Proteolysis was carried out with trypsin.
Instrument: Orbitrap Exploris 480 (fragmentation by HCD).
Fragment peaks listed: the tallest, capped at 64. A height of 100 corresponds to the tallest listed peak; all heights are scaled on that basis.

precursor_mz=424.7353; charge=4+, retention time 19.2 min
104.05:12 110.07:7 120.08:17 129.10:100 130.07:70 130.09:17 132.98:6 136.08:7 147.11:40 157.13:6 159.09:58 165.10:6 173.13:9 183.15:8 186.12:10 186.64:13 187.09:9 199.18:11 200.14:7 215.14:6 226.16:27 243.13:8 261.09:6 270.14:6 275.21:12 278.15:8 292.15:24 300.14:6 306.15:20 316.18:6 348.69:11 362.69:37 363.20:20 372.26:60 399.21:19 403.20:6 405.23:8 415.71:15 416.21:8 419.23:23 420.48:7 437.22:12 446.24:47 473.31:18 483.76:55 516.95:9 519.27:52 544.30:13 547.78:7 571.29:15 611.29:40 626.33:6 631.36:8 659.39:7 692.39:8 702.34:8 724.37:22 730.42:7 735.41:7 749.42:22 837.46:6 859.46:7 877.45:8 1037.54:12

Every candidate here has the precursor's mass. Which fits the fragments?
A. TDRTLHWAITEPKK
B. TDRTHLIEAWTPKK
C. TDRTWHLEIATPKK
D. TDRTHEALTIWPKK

TDRTHLIEAWTPKK, option B. Matched ions (b and y): 8 for A, 17 for B, 5 for C and 6 for D.

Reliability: 99%
Peak identities:
y1: 147.11
y2: 275.21
y3: 372.26
y3^2: 186.64
y4: 473.31
y5: 659.39
y6: 730.42
y7: 859.46
b5: 611.29
b5^2: 306.15
b6: 724.37
b6^2: 362.69
b7: 837.46
b7^2: 419.23
b8^2: 483.76
b9: 1037.54
b9^2: 519.27
y1-H2O: 129.10
y1-NH3: 130.09
prec-NH3^4: 420.48
internal-IE-CO: 215.14
internal-PK: 226.16
internal-IE: 243.13
imm. H: 110.07
imm. W: 159.09